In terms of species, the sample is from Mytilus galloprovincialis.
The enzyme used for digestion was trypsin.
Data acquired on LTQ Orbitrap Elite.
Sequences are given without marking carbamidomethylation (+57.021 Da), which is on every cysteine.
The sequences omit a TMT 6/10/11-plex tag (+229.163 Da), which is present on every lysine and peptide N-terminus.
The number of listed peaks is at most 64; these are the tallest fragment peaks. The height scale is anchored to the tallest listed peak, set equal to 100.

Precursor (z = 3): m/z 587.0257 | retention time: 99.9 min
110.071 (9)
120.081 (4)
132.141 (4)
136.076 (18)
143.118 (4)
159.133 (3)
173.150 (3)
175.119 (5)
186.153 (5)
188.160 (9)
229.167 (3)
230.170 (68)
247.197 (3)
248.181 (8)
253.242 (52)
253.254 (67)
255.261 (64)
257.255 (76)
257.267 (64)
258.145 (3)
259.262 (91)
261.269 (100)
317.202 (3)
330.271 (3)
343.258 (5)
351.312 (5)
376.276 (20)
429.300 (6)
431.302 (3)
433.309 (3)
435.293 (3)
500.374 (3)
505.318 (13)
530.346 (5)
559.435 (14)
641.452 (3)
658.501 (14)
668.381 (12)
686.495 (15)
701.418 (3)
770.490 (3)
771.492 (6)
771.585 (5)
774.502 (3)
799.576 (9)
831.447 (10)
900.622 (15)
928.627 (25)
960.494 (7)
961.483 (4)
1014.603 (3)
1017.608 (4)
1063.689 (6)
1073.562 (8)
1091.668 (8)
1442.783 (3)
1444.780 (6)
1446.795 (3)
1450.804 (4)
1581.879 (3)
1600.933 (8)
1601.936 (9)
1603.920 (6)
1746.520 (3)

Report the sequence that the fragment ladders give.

The 3+ precursor at m/z 587.0257 corresponds to a neutral mass of 1758.055 Da.

Here is the y series, read from the C-terminus and starting from water plus a proton (19.018):
y1 376.276: +357.258 = K(+229.16)
y2 505.318: +129.042 = E
y3 668.381: +163.063 = Y
y4 831.447: +163.066 = Y
y5 960.494: +129.047 = E
y6 1073.562: +113.068 = L/I
What is left from the last y ion to MH+: 685.50 = a mass that would fit K(+229.16) + V, after taking off the terminal +229.16

The b series is read from the N-terminus and starts from a proton (1.007):
b2 686.495: +685.488 = a mass that would fit K(+229.16) + V, after taking off the terminal +229.16
b3 799.576: +113.081 = L/I
b4 928.627: +129.051 = E

Sequence with mass gaps: [685.488 Da]LEYYEK. Any L could be I.

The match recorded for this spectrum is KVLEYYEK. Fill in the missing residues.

The gap of 685.488 is (+229.16)-K(+229.16)V, calculated 685.489.
Peptide mass: 1758.054 Da (calculated).

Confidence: secure, 99%
Peak assignments: cleaved tag 230.170, b4 928.627, y1 376.276, imm Y 136.076, b2 686.495, a4 900.622, a2 658.501, a1 559.435, y2 505.318, y3 668.381, y4 831.447, b3 799.576, y6 1073.562, b5 1091.668, y5 960.494, a5 1063.689, a3 771.585